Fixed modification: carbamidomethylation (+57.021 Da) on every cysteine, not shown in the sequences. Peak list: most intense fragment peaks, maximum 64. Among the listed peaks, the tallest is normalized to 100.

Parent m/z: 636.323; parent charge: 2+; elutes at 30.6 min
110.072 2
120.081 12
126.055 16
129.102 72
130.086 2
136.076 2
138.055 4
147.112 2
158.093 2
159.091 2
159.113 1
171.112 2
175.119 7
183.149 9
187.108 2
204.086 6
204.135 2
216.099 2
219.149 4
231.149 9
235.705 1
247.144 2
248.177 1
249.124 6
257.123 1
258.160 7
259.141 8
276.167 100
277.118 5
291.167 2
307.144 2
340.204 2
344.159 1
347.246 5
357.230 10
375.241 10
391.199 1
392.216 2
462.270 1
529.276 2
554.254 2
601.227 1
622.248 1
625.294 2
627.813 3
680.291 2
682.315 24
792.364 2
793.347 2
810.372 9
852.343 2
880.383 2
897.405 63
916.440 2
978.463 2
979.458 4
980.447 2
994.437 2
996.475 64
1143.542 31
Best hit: KFVSQGAYDTR (0.99)
Formula: C56H86N16O18 | Theoretical neutral mass: 1270.6306 Da | Cleavages seen: 9 of 10 | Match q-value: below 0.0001 | Taxon: Solanum lycopersicum
Fragment ions:
110.072 2 ?
120.081 12 F immonium
126.055 16 ?
129.102 72 ?
130.086 2 ?
136.076 2 Y immonium
138.055 4 ?
147.112 2 ?
158.093 2 y1-NH3
159.091 2 ?
159.113 1 internal-VS-CO
171.112 2 ?
175.119 7 y1
183.149 9 ?
187.108 2 internal-VS
204.086 6 ?
204.135 2 ?
216.099 2 internal-SQ
219.149 4 internal-FV-CO
231.149 9 ?
235.705 1 ?
247.144 2 internal-FV
248.177 1 a2
249.124 6 ?
257.123 1 internal-QGA
258.160 7 b2-H2O
259.141 8 b2-NH3
276.167 100 b2
277.118 5 ?
291.167 2 ?
307.144 2 ?
340.204 2 ?
344.159 1 ?
347.246 5 a3
357.230 10 b3-H2O
375.241 10 b3
391.199 1 ?
392.216 2 ?
462.270 1 b4
529.276 2 ?
554.254 2 y4
601.227 1 ?
622.248 1 ?
625.294 2 y5
627.813 3 prec-NH3 2+
680.291 2 ?
682.315 24 y6
792.364 2 y7-H2O
793.347 2 y7-NH3
810.372 9 y7
852.343 2 ?
880.383 2 y8-NH3
897.405 63 y8
916.440 2 ?
978.463 2 b9-H2O
979.458 4 b9-NH3
980.447 2 ?
994.437 2 ?
996.475 64 b9
1143.542 31 y10

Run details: The sample was obtained from Solanum lycopersicum. Recorded for this sample: strain: Micro-Tom; material: stamens from 10 mm floral buds. The digest was prepared with trypsin. Mass spectrometer: Q Exactive.